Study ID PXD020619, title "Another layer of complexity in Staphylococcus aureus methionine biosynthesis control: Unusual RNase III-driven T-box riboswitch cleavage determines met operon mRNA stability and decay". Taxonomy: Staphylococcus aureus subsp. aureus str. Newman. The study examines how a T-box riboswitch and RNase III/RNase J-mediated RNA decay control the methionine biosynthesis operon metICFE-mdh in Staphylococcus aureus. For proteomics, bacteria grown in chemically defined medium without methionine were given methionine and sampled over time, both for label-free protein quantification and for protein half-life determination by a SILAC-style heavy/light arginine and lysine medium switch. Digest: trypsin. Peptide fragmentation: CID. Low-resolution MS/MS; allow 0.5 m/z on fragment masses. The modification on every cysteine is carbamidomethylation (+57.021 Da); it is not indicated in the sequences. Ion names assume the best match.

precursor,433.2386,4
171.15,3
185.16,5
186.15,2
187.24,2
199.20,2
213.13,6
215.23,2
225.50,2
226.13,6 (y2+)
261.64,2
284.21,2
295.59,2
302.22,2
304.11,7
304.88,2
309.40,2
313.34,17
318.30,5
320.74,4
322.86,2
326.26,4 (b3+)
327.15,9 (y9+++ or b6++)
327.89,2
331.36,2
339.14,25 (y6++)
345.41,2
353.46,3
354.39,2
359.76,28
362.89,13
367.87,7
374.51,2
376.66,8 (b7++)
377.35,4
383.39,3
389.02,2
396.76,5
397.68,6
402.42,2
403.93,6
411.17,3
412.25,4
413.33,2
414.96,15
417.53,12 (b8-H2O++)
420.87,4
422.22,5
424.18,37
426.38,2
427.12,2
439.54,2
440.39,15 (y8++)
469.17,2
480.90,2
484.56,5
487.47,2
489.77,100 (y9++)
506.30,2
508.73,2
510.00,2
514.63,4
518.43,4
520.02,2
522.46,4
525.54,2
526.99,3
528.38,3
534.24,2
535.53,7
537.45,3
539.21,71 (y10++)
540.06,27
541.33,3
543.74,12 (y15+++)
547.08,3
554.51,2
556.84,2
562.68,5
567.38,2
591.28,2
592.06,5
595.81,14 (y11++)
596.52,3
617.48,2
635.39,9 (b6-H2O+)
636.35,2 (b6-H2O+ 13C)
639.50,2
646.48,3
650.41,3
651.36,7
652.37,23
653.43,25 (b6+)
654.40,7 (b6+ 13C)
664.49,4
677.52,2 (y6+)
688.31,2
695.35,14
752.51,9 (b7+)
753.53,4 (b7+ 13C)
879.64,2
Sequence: TSHITIVVSDGK[Label:13C(6)15N(2)]EEAK[Label:13C(6)15N(2)] (prob. 0.99)
Formula: C61[13C]12H124N16[15N]4O27 | Matched intensity: 45% | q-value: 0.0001 | Source protein: Large ribosomal subunit protein uL22 (rplV, A6QJ87) | Residues: 100-115